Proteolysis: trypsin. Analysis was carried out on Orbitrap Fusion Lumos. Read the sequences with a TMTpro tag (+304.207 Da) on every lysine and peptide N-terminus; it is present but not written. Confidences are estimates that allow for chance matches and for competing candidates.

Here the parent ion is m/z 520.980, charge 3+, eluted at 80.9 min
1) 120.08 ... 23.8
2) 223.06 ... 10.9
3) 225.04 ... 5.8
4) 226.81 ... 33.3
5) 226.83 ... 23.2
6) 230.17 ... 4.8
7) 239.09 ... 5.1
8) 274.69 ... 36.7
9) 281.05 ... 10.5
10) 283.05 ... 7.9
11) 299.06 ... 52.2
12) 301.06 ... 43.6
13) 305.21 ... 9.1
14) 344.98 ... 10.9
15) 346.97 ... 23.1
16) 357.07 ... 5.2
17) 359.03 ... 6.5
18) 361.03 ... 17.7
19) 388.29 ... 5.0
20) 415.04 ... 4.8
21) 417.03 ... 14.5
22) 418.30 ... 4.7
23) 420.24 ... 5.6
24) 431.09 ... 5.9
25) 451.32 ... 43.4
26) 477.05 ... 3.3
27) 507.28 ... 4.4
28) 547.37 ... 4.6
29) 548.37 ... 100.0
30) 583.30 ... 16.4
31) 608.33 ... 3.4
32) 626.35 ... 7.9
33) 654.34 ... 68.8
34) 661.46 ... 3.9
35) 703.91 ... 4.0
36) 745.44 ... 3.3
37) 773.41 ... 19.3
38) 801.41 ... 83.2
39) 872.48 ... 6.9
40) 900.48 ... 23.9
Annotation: 451.32: y1 +K | 548.37: y2 +P | 274.69: y2^2 | 661.46: y3 +L | 420.24: b1 +S(+27.99) | 583.30: b2 +Y | 654.34: b3 +A | 801.41: b4 +F | 900.48: b5 +V | 626.35: a3 | 773.41: a4 | 872.48: a5 | 120.08: imm(F) | 305.21: tag ion
Ranked matches:
1. S(+27.99)YAFVLPK - 90%
Mods: formylation on S1
Theoretical neutral mass: 1559.9209 Da
Intensity explained: 58%
Bonds covered: 7 of 7
Order not fixed by the main ion series: none